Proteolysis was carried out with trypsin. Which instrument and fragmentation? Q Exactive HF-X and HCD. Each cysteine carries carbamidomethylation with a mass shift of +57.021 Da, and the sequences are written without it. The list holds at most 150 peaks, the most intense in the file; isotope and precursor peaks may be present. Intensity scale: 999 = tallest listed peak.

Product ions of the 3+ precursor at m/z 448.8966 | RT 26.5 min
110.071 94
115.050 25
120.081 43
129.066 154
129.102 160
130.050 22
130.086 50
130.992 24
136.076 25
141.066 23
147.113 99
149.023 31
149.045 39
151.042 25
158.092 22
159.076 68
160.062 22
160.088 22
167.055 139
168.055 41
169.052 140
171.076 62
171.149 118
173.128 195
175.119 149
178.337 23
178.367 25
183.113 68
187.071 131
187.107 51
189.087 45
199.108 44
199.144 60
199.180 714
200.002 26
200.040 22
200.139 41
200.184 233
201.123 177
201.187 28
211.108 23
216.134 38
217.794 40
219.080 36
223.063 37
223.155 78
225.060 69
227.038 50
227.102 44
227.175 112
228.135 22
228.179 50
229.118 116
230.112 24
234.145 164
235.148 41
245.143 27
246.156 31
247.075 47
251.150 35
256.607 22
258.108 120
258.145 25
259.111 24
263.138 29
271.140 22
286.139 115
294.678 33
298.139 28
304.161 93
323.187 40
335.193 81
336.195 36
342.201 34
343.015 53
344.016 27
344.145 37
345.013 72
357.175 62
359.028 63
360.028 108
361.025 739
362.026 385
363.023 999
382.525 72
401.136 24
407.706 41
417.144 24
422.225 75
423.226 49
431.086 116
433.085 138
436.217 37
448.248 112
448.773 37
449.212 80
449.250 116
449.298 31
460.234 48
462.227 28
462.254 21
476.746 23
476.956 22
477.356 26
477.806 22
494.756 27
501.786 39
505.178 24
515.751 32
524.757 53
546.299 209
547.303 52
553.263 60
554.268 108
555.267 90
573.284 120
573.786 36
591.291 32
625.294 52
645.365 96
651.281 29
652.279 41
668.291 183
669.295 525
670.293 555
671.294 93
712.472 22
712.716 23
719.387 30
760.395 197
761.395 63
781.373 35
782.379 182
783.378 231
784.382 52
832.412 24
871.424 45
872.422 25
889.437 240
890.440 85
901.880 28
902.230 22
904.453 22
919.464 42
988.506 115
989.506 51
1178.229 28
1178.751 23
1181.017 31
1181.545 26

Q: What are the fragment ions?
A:
129.066 → b2
158.092 → y1-NH3
175.119 → y1
230.112 → a3
258.108 → b3
259.111 → b3 isotope
304.161 → y2
323.187 → y4^2+
357.175 → b4
436.217 → y6-H2O^2+
494.756 → y7^2+
546.299 → y3
547.303 → y3 isotope
645.365 → y4
760.395 → y5
761.395 → y5 isotope
781.373 → b8-H2O
871.424 → y6-H2O
872.422 → y6-H2O isotope
889.437 → y6
890.440 → y6 isotope
988.506 → y7
989.506 → y7 isotope

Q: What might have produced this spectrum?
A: AGEVVEDVK(+114.04)ER
Confidence: confident
Probable co-eluting peptide: IIDMSTSK [z=2] - y1 147.113, b2 227.175, y2 234.145, y3 335.193, b3 342.201, y4 422.225, y5 553.263, y6 668.291